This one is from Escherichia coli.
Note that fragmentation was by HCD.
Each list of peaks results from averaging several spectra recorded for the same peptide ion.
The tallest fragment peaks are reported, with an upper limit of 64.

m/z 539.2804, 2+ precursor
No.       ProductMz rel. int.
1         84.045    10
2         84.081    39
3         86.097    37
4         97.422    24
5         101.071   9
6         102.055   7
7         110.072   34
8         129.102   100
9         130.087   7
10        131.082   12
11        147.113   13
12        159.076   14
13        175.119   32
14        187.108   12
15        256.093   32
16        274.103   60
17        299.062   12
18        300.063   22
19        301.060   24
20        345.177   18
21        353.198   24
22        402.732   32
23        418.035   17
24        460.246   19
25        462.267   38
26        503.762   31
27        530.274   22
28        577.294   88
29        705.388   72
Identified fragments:
- 175.119: y1
- 462.267: y4
- 577.294: y5
- 705.388: y6
- 353.198: y6 2+
- 402.732: y7 2+
- 460.246: y8 2+
- 503.762: y9 2+
- 159.076: b2
- 274.103: b3
- 256.093: b3-H2O
- 131.082: a2
- 530.274: precursor-H2O 2+
- 84.081: immonium K-NH3
- 86.097: immonium L/I
Top candidate: ASDVKDSSLR
Certainty: firm
Modified residues: none; Calculated monoisotopic mass: 1076.5462 Da; Protein match: DNA-directed RNA polymerase subunit beta (rpoB, P0A8V2)